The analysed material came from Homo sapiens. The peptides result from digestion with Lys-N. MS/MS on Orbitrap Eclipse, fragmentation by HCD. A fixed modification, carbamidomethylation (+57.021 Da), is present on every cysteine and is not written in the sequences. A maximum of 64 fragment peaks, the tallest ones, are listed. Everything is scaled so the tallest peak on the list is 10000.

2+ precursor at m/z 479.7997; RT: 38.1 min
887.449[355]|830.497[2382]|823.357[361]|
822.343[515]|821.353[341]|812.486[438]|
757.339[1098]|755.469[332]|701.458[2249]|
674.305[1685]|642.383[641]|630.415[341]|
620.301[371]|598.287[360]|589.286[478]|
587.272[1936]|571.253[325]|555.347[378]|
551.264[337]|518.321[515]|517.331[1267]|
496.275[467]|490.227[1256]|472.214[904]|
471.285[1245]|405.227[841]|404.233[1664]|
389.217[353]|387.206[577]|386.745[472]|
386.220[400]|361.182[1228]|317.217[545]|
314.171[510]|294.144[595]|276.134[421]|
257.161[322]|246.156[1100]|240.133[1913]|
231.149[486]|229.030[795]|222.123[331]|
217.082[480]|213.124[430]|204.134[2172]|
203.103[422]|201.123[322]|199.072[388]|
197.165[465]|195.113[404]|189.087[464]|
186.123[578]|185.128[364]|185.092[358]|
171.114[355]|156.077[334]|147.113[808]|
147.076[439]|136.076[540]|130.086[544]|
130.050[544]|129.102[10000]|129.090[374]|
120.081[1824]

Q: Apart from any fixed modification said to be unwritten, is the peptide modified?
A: No, nothing to report.

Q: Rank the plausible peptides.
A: KEALLSIGK, 99%

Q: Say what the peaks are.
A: 129.102 = y1-H2O | 830.497 = y8 | 701.458 = y7 | 204.134 = y2 | 240.133 = b2-H2O | 517.331 = y5 | 471.285 = prec-NH3++ | 147.113 = y1 | 642.383 = b6 | 186.123 = y2-H2O | 317.217 = y3 | 130.086 = y1-NH3 | 314.171 = internal EAL | 812.486 = b8 | 213.124 = b4-NH3++ | 555.347 = b5 | 630.415 = y6 | 755.469 = b7

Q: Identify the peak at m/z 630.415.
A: m/z 630.415 corresponds to y6, i.e. the last 6 residues (LLSIGK), charge 1+.

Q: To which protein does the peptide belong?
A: Protein FAM136A (FAM136A, Q96C01), residues 130 to 138.

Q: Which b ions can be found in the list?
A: b5, b6, b7 and b8.

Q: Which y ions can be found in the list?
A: y1, y2, y3, y5, y6, y7 and y8.